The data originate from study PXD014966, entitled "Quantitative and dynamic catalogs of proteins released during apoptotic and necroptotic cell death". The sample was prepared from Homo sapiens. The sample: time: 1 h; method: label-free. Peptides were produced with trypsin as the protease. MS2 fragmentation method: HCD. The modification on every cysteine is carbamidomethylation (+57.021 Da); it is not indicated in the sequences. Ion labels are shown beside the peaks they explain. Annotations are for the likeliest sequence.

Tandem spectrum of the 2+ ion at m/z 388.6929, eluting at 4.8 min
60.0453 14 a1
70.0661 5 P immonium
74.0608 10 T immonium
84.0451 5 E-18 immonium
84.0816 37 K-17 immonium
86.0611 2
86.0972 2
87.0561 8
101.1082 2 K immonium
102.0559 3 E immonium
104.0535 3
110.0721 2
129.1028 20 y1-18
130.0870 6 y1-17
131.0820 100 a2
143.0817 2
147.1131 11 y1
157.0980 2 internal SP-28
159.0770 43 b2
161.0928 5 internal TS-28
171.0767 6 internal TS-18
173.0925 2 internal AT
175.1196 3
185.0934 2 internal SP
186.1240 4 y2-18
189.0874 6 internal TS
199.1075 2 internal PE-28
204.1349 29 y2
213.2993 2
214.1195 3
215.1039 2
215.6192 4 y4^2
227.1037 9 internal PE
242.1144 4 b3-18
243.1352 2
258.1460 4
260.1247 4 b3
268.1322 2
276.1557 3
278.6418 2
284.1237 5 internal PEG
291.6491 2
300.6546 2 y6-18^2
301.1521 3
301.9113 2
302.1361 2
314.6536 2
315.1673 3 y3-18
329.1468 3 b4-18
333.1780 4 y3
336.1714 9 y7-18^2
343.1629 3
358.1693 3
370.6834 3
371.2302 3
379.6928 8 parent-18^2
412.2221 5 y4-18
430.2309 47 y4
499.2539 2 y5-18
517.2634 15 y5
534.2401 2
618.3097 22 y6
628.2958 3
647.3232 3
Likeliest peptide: SATSPEGK
Probability: 0.99
Modified residues: none
Molecular formula: C31H53N9O14
Theoretical neutral mass: 775.3712 Da
Precursor mass error: +0.1 ppm
Share of listed intensity explained: 86%
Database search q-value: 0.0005